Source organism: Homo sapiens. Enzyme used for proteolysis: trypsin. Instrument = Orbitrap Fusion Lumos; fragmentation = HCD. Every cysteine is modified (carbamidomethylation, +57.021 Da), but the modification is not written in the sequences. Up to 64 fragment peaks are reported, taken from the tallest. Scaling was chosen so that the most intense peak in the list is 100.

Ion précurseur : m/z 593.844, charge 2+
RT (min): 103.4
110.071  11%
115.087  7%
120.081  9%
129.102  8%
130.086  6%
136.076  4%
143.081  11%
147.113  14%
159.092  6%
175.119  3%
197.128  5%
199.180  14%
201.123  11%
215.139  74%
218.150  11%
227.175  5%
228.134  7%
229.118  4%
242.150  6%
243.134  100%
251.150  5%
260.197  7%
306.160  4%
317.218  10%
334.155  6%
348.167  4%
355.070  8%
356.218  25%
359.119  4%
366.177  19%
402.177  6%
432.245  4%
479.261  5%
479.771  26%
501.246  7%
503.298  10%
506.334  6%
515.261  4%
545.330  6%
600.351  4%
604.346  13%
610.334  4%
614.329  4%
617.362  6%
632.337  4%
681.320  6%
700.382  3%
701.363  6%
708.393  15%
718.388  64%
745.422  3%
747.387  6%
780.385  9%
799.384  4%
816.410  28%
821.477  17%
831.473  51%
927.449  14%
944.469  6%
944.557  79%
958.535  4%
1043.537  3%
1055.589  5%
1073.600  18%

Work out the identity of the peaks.
y1-H2O = 129.102, y1-NH3 = 130.086, y1 = 147.113, immonium W = 159.092, LI-CO internal = 199.180, y2-NH3 = 201.123, a2 = 215.139, y2 = 218.150, LI internal = 227.175, IN internal = 228.134, b2 = 243.134, y3 = 317.218, b3 = 356.218, NTW internal = 402.177, NTWV internal = 501.246, y4 = 503.298, INTW internal = 515.261, y5 = 604.346, y6-H2O = 700.382, y6-NH3 = 701.363, y6 = 718.388, y7 = 831.473, y8 = 944.557, y9-H2O = 1055.589, y9 = 1073.600

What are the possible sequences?
LELINTWVAK
Assignment confidence: 99%

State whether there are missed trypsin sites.
Count: 0.

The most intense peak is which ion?
The peak at m/z 243.134 comes from b2, that is, the first 2 residues (LE), charge 1+.